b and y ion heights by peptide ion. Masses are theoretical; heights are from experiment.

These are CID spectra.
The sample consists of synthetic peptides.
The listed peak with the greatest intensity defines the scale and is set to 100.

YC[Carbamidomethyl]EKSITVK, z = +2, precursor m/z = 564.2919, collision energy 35
246.181 7 y2
291.123 1 b4++
324.101 35 b2
347.229 11 y3
391.181 1 b6++
402.745 1 y7++
441.705 2 b7++
453.144 18 b3
460.313 8 y4
482.760 66 y8++
491.239 3 b8++
547.345 46 y5
581.239 4 b4
668.271 4 b5
675.440 36 y6
781.355 10 b6
804.483 100 y7
882.403 16 b7
964.513 11 y8
981.471 31 b8

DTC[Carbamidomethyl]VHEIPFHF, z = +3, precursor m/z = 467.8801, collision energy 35
152.076 1 y2++
166.086 25 y1
217.082 20 b2
274.137 17 y4++
303.145 8 y2
307.124 1 b5++
330.679 2 y5++
371.645 4 b6++
377.113 6 b3
395.200 1 y6++
428.187 23 b7++
450.214 22 y3
476.181 1 b4
476.713 1 b8++
513.264 31 y8++
547.266 83 y4
550.247 1 b9++
593.279 100 y9++
613.240 2 b5
618.777 14 b10++
643.803 7 y10++
660.350 5 y5
742.282 4 b6
789.393 4 y6
855.367 3 b7
926.452 1 y7
952.419 1 b8
1099.488 1 b9

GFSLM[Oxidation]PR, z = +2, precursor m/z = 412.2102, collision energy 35
175.119 1 y1
205.097 29 b2
266.649 1 y4++
272.172 47 y2
292.129 13 b3
310.165 13 y5++
405.213 5 b4
419.207 21 y3
532.291 20 y4
552.249 36 b5
619.323 100 y5
649.301 1 b6

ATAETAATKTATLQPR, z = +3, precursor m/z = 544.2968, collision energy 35
173.092 9 b2
175.119 1 y1
200.619 1 y3++
244.129 1 b3
257.161 1 y4++
272.172 17 y2
307.685 5 y5++
343.203 5 y6++
373.172 8 b4
393.727 2 y7++
400.230 23 y3
423.222 13 b9++
457.775 9 y8++
473.746 28 b10++
474.219 28 b5
508.298 10 y9++
509.264 25 b11++
513.314 16 y4
543.817 1 y10++
545.257 1 b6
559.788 8 b12++
579.336 21 y11++
614.362 46 y5
616.294 16 b7
616.330 16 b13++
629.859 34 y12++
680.359 20 b14++
685.399 36 y6
694.381 29 y13++
717.341 7 b8
729.899 100 y14++
780.423 5 y15++
786.447 16 y7
845.436 5 b9
914.542 1 y8
946.484 5 b10
1015.589 1 y9
1017.521 5 b11
1086.627 1 y10
1118.569 2 b12
1231.653 1 b13
1359.711 1 b14

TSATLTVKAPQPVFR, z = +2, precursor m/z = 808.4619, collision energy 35
260.124 1 b3
322.187 2 y2
361.172 3 b4
421.256 2 y3
437.256 1 b9++
471.780 1 y8++
474.256 3 b5
518.309 17 y4
521.314 8 y9++
571.838 6 y10++
575.304 8 b6
598.338 1 b12++
628.380 9 y11++
646.367 4 y5
674.372 7 b7
678.904 9 y12++
714.422 5 y13++
721.406 1 b14++
743.420 100 y6
757.938 4 y14++
814.457 52 y7
873.504 40 b9
942.552 89 y8
970.557 1 b10
1041.620 28 y9
1098.615 7 b11
1142.668 36 y10
1195.668 1 b12
1255.752 7 y11
1294.737 3 b13
1356.800 1 y12
1427.837 1 y13
1441.805 3 b14